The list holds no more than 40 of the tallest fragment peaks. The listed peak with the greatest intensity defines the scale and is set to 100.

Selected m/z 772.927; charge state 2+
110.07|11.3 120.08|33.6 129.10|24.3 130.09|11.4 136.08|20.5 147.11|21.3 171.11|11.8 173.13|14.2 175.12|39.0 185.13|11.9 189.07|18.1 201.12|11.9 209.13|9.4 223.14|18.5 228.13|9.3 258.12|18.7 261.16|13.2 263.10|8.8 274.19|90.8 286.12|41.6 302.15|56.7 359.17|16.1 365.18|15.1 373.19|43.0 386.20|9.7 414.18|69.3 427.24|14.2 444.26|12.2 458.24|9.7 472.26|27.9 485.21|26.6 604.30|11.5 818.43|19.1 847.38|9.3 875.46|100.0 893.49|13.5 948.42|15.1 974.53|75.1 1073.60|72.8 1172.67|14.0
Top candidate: GMIAVVVGTITNDVR (99%)
Modifications: none | Formula: C66H117N19O21S | Calculated monoisotopic mass: 1543.8392 Da | Matched intensity: 56% | Neutral mass: 1543.839 Da | Termini: one end was not made by the enzyme
Annotated peaks:
110.07|11.3(unassigned) 120.08|33.6(unassigned) 129.10|24.3(unassigned) 130.09|11.4(unassigned) 136.08|20.5(unassigned) 147.11|21.3(unassigned) 171.11|11.8(int(AV)) 173.13|14.2(unassigned) 175.12|39.0(y1) 185.13|11.9(int(IA)) 189.07|18.1(b2) 201.12|11.9(unassigned) 209.13|9.4(unassigned) 223.14|18.5(unassigned) 228.13|9.3(unassigned) 258.12|18.7(unassigned) 261.16|13.2(unassigned) 263.10|8.8(unassigned) 274.19|90.8(y2) 286.12|41.6(unassigned) 302.15|56.7(b3) 359.17|16.1(unassigned) 365.18|15.1(unassigned) 373.19|43.0(b4) 386.20|9.7(unassigned) 414.18|69.3(unassigned) 427.24|14.2(unassigned) 444.26|12.2(a5) 458.24|9.7(unassigned) 472.26|27.9(b5) 485.21|26.6(unassigned) 604.30|11.5(y5) 818.43|19.1(y7) 847.38|9.3(unassigned) 875.46|100.0(y8) 893.49|13.5(unassigned) 948.42|15.1(unassigned) 974.53|75.1(y9) 1073.60|72.8(y10) 1172.67|14.0(y11)

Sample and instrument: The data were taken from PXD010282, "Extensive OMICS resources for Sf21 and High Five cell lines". Species in the dataset: Spodoptera frugiperda and Trichoplusia ni. Sample details: strain: Sf21; material: cells; extract: tryptic peptides, high pH reversed-phase prefractionated; method: MaxQuant Andromeda peak list, HCD FTMS. Protease used: trypsin. Multiply charged fragments may be listed at their singly charged m/z, since the data were charge-deconvoluted.